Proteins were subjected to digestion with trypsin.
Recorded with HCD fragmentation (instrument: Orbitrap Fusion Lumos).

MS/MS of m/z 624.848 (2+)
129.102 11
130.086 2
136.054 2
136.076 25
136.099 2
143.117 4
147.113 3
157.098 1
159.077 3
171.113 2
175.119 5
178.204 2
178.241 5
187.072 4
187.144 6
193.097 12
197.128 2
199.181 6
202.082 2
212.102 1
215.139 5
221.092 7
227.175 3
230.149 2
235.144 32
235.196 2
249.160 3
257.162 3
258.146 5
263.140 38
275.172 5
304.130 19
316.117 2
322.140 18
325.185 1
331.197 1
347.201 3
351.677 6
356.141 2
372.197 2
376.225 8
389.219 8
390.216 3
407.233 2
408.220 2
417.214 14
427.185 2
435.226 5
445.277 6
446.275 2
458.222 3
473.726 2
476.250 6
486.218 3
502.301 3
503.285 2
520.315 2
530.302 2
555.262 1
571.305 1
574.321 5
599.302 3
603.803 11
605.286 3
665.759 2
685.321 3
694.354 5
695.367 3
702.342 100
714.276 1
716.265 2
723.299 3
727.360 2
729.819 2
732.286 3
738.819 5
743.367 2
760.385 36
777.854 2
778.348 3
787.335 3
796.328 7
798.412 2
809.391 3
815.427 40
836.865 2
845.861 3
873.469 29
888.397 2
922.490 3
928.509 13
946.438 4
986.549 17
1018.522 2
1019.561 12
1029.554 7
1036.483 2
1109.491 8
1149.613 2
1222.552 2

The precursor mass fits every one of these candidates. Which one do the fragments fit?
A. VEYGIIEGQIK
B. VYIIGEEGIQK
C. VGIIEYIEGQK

(B)
Matched b and y ions: 4 for A, 10 for B and 5 for C.

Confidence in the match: almost certain, 99%
Ion assignments: 147.113 [y1], 275.172 [y2], 445.277 [y4], 574.321 [y5], 760.385 [y7], 873.469 [y8], 986.549 [y9], 1149.613 [y10], 263.140 [b2], 376.225 [b3], 129.102 [y1-18], 130.086 [y1-17], 257.162 [y2-18], 258.146 [y2-17], 235.144 [a2], 316.117 [int. GEE], 136.076 [imm(Y)]